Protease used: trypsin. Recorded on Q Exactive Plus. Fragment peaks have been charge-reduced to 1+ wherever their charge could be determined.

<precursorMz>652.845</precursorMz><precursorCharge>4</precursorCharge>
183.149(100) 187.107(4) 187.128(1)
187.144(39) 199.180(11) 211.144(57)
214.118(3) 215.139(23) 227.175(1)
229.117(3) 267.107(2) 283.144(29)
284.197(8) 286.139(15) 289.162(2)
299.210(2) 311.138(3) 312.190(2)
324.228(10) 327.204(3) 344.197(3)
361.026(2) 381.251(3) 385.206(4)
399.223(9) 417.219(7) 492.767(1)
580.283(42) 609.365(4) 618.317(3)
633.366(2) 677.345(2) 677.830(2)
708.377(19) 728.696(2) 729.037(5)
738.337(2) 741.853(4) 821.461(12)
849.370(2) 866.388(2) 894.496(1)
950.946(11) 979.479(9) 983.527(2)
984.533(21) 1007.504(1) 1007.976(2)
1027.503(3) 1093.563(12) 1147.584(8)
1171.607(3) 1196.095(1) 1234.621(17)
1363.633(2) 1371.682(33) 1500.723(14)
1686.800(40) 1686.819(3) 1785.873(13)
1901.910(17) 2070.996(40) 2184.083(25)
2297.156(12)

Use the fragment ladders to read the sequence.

Precursor (4+) at m/z 652.845: neutral mass 2607.351 Da.

y series (read from the C-terminus; start 19.018, water plus a proton):
y2 289.162: +270.144 = maybe N + R; order not shown
y3 417.219: +128.057 = Q
y4 580.283: +163.064 = Y
y5 708.377: +128.094 = K
y6 821.461: +113.084 = L/I
y7 984.533: +163.072 = Y
y8 1147.584: +163.051 = Y
y9 1234.621: +87.037 = S
y10 1371.682: +137.061 = H
y11 1500.723: +129.041 = E
y12 1686.800: +186.077 = W
y13 1785.873: +99.073 = V
y? 2070.996: +285.123 = a gap, left open
y? 2184.083: +113.087 = L/I
y? 2297.156: +113.073 = L/I
Beyond the last y ion, up to the whole peptide (MH+): 311.20 = a gap, left open

b ladder from the N-terminus, baseline proton = 1.007:
b2 215.139: +214.132 = maybe L/I + T; order not shown
b3 312.190: +97.051 = P

Together the steps give [gap 214.132]PLL[gap 285.123]VWEHSYYLKYQ[gap 270.144], with each open stretch written as its mass. Read L as L or I.

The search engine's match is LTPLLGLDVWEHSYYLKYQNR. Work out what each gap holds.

214.132: LT, 214.132 by calculation
285.123: GLD, 285.132 by calculation
270.144: NR, 270.144 by calculation
The peptide's calculated mass is 2607.349 Da.

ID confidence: 0.99
Assignments: y2 (289.162) | y3 (417.219) | y4 (580.283) | y5 (708.377) | y6 (821.461) | y7 (984.533) | y7^2 (492.767) | y8 (1147.584) | y9 (1234.621) | y10 (1371.682) | y11 (1500.723) | y12 (1686.800) | y13 (1785.873) | y14^2 (950.946) | y15^2 (1007.504) | y16 (2070.996) | y17 (2184.083) | y17^3 (728.696) | y18 (2297.156) | b2 (215.139) | b3 (312.190) | y10-H2O^2 (677.345) | y10-NH3^2 (677.830) | y11-H2O^2 (741.853) | y16-NH3^2 (1027.503) | a2 (187.144) | a3 (284.197) | int(PL-CO) (183.149) | int(LL-CO) (199.180) | int(PL) (211.144) | int(LL) (227.175) | int(LD) (229.117) | int(EH) (267.107) | int(GLD) (286.139) | int(PLL) (324.228) | int(PLLG) (381.251) | int(GLDV) (385.206) | int(LGLD) (399.223)